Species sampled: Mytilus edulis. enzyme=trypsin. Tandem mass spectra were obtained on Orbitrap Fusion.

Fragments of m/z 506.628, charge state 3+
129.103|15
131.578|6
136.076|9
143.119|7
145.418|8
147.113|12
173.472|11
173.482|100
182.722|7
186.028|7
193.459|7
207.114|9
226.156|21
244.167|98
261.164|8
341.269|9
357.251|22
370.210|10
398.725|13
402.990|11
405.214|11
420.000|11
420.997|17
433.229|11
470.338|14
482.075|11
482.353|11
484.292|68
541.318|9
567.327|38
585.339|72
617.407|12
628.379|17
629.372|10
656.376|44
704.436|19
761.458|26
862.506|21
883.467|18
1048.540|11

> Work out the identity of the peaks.
m/z 147.113: y1 +K
m/z 244.167: y2 +P
m/z 357.251: y3 +L
m/z 470.338: y4 +L
m/z 617.407: y5 +F
m/z 704.436: y6 +S
m/z 761.458: y7 +G
m/z 862.506: y8 +T
m/z 484.292: b4
m/z 585.339: b5 +T
m/z 656.376: b6 +A
m/z 1048.540: b10
m/z 129.103: y1-18
m/z 226.156: y2-18
m/z 567.327: b5-18
m/z 370.210: b7-18^2
m/z 398.725: b8-18^2
m/z 883.467: b9-18
m/z 341.269: a3
m/z 628.379: a6
m/z 405.214: internal-GSFL

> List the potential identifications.
RVIN(+0.98)TATGSFLLPK
Confidence: 0.98
Next best: none